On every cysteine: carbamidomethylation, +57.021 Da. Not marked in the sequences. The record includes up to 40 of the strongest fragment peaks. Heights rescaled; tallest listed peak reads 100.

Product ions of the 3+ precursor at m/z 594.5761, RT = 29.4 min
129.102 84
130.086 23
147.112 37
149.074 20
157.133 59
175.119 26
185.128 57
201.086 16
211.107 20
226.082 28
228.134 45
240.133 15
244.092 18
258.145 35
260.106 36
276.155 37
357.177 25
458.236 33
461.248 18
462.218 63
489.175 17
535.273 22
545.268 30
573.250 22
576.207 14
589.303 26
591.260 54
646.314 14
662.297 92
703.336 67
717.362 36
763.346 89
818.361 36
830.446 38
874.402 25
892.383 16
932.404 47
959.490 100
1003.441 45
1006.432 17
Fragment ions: 147.112 = y1, 276.155 = y2, 462.218 = y4, 591.260 = y5, 662.297 = y6, 763.346 = y7, 892.383 = y8, 1006.432 = y9, 260.106 = b2, 489.175 = b4, 576.207 = b5, 129.102 = y1-H2O, 130.086 = y1-NH3, 258.145 = y2-H2O, 573.250 = y5-H2O
Plausible peptides:
  MQNDSAENETAEGEEK | 0.99
Formula: C68H108N20O34S | Intensity explained: 42% | Backbone bonds with an ion: 11 of 15 | Source protein: Caldesmon 1 (Cald1, E9QA15) | Species: Mus musculus | Observed mass: 1780.706 Da
Likely also present: ALANDGTSPGER, charge 2, m/z 594.29; its peaks: 175.119 = y1, 185.128 = b2, 458.236 = y4, 545.268 = y5, 646.314 = y6, 703.336 = y7, 818.361 = y8, 932.404 = y9, 1003.441 = y10

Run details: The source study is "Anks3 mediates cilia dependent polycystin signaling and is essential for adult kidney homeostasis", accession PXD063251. Sample: Mus musculus. Sample conditions: strain: Pkd1 flox/flox; Pax8rtTA; TetOCre; material: primary kidney cell culture; extract: anti-Anks3 immunoprecipitate, 75 kDa gel band. The digest was prepared with trypsin. Measurements were performed with Q Exactive Plus as the instrument.